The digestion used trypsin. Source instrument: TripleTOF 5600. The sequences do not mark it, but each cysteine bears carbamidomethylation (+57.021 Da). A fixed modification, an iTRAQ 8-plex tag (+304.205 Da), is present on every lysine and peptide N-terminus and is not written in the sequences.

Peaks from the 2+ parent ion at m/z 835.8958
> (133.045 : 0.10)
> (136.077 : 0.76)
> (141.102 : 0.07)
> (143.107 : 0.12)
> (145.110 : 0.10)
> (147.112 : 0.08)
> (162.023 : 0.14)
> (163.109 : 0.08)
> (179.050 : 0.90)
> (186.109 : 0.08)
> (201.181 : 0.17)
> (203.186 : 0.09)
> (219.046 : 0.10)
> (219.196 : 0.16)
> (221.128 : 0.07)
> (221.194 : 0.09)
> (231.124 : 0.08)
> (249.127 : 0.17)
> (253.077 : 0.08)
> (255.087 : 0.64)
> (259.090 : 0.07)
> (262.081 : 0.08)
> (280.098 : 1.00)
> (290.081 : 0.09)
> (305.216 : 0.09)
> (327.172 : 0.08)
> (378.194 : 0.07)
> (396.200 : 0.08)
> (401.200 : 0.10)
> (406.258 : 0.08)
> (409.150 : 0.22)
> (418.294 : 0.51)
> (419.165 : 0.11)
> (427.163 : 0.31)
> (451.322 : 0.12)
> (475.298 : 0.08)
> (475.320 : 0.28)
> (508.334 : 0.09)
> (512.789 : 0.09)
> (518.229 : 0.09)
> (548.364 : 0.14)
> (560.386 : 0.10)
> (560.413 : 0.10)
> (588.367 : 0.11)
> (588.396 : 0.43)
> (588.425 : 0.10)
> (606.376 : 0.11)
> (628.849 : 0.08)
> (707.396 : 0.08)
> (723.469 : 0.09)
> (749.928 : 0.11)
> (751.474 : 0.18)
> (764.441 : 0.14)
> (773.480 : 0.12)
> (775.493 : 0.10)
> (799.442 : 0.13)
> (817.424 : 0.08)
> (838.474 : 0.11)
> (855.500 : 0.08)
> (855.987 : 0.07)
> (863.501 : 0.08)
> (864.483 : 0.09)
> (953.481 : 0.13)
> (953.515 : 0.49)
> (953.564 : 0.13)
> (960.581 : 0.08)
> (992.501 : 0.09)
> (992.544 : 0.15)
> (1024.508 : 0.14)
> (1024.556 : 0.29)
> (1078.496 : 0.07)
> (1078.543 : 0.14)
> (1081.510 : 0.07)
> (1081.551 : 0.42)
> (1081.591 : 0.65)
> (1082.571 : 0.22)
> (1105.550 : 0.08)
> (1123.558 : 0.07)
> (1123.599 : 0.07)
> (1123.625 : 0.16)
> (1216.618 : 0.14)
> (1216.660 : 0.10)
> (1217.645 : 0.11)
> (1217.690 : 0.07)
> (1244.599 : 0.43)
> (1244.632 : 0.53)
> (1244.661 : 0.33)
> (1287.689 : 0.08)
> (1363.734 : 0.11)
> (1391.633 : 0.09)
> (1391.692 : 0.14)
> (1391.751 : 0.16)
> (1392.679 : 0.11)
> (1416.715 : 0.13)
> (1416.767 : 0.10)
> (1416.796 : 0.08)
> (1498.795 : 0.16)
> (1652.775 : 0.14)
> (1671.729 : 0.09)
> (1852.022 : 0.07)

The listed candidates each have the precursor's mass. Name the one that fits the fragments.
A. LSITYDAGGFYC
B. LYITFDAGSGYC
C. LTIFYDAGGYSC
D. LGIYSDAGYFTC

D, which is LGIYSDAGYFTC. Totals of matched b and y ions: 2 for A, 2 for B, 2 for C and 12 for D.

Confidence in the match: high
Peak annotations: 136.08 is Y immonium; 179.05 is y1; 262.08 is y2-H2O; 280.10 is y2; 409.15 is y3-H2O; 418.29 is b1; 427.16 is y3; 475.32 is b2; 560.41 is a3; 588.40 is b3; 723.47 is a4; 751.47 is b4; 953.52 is b6; 1024.56 is b7; 1081.59 is b8; 1244.63 is b9; 1391.69 is b10